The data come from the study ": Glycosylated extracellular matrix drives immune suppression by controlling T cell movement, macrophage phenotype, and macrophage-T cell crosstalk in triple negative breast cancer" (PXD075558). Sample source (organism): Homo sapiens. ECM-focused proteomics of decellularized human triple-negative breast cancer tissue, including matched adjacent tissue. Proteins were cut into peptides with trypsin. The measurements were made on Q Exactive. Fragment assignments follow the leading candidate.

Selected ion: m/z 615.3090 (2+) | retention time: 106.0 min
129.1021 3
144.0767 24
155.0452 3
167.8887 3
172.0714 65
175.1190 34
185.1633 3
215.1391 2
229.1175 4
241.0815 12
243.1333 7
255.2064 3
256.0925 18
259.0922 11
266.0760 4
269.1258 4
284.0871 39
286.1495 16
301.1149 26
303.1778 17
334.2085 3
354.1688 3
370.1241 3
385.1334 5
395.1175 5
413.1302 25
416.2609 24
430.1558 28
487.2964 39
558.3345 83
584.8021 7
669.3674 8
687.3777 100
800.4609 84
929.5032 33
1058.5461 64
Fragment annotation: 687.38 -> y6+; 800.46 -> y7+; 558.33 -> y5+; 172.07 -> b1+; 1058.55 -> y9+; 487.30 -> y4+; 284.09 -> b2-NH3+; 175.12 -> y1+; 929.50 -> y8+; 430.16 -> b3+; 301.11 -> b2+; 413.13 -> b3-NH3+; 144.08 -> a1+; 416.26 -> y3+; 303.18 -> y2+; 286.15 -> y2-NH3+; 241.08 -> int EE-H2O; 259.09 -> int EE; 669.37 -> y6-H2O+; 243.13 -> int EL; 215.14 -> int EL-CO
Suggested sequence: [+43.0058]-QEELEAALQR
Reliability: 75%
Measured neutral mass: 1228.603 Da